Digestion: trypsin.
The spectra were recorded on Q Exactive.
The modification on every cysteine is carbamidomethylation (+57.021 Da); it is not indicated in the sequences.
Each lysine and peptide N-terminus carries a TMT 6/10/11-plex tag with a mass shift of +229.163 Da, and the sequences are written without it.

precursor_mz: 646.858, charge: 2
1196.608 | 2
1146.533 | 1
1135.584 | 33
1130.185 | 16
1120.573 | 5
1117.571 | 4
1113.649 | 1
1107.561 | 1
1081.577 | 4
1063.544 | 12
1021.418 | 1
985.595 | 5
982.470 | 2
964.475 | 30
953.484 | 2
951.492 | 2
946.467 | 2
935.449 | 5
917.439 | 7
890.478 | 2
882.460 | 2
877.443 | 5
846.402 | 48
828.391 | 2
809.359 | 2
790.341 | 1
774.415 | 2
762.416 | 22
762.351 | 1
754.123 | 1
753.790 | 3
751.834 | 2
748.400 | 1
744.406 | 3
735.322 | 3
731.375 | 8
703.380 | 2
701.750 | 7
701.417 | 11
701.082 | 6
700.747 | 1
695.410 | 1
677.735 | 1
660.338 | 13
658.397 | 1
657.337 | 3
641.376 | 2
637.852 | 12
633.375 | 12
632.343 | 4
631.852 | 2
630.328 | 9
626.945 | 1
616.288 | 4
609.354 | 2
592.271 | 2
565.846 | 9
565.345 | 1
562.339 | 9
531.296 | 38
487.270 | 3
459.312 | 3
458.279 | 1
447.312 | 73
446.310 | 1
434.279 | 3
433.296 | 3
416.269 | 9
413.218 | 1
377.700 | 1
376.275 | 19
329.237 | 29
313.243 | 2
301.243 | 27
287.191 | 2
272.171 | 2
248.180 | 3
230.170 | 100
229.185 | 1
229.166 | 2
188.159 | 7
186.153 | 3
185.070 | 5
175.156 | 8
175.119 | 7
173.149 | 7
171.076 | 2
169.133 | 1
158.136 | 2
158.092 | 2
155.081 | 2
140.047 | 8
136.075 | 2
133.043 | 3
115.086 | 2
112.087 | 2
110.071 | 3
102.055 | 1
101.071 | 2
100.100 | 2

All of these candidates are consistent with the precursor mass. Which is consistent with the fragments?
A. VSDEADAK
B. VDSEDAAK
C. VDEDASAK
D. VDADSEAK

Answer A: VSDEADAK.

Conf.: 0.99
Labelled peaks: 102.055 imm E, 230.170 whole tag, 301.243 a1, 329.237 b1, 376.275 y1, 416.269 b2, 447.312 y2, 531.296 b3, 562.339 y3, 632.343 a4, 633.375 y4, 637.852 precursor-H2O²⁺, 660.338 b4, 703.380 a5, 731.375 b5, 744.406 y5-H2O, 762.416 y5, 828.391 b6-H2O, 846.402 b6, 877.443 y6, 917.439 b7, 946.467 y7-H2O, 964.475 y7